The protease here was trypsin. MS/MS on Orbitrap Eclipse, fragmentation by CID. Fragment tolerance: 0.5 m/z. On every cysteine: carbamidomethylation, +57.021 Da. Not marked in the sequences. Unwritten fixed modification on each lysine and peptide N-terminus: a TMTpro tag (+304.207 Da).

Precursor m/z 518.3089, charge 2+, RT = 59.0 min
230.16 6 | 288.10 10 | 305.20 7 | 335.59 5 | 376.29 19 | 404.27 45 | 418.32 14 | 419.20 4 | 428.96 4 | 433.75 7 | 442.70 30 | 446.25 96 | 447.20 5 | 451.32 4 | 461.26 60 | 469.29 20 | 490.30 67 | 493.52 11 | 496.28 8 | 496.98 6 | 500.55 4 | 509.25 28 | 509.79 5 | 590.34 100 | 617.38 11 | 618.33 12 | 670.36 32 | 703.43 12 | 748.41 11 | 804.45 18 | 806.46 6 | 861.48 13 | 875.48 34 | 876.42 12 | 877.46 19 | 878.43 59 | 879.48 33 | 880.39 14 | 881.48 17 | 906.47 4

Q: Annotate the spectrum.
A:
- 446.25: y4
- 618.33: y6
- 418.32: b1
- 590.34: b3
- 703.43: b4
- 804.45: b5
- 861.48: b6
- 509.25: p-H2O++
- 419.20: b1 isotope
- 447.20: y4 isotope

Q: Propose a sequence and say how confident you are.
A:
1. LGDLTGR: probable, 95%

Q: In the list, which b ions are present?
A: b1, b3, b4, b5 and b6.

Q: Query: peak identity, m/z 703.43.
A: The m/z 703.43 peak is b4, meaning the first 4 residues (LGDL), charge 1+.

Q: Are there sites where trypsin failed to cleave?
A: It has none.

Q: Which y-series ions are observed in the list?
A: y4 and y6.